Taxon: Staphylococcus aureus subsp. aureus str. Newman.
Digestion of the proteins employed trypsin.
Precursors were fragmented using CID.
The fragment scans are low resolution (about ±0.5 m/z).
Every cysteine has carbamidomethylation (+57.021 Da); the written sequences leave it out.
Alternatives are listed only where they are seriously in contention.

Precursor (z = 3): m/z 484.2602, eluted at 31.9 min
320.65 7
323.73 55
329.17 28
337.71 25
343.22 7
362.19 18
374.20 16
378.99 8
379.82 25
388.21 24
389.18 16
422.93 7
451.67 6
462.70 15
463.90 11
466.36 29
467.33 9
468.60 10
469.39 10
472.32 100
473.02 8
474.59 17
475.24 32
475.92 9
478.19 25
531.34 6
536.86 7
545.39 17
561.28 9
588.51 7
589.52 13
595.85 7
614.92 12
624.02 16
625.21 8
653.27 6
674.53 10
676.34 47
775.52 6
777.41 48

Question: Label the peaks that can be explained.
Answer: y7 777.41, y6 676.34, y4 475.24, b6++ 337.71, b7++ 388.21, y3 362.19, b10++ 545.39, y11++ 624.02, b5 561.28, b8-H2O++ 422.93, b11++ 595.85, b7 775.52

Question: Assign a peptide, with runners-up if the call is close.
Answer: GFKNNLTSNLTNK
Conf.: firm
Next best: none in contention

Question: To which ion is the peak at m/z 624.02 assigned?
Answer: The ion observed at m/z 624.02 is y11++. It represents the last 11 residues (KNNLTSNLTNK), charge 2+.

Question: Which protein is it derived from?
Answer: Uncharacterized protein (NWMN_0948, A0A0H3KFN5), residues 2 to 14.

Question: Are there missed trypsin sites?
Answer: missed=1; after K3.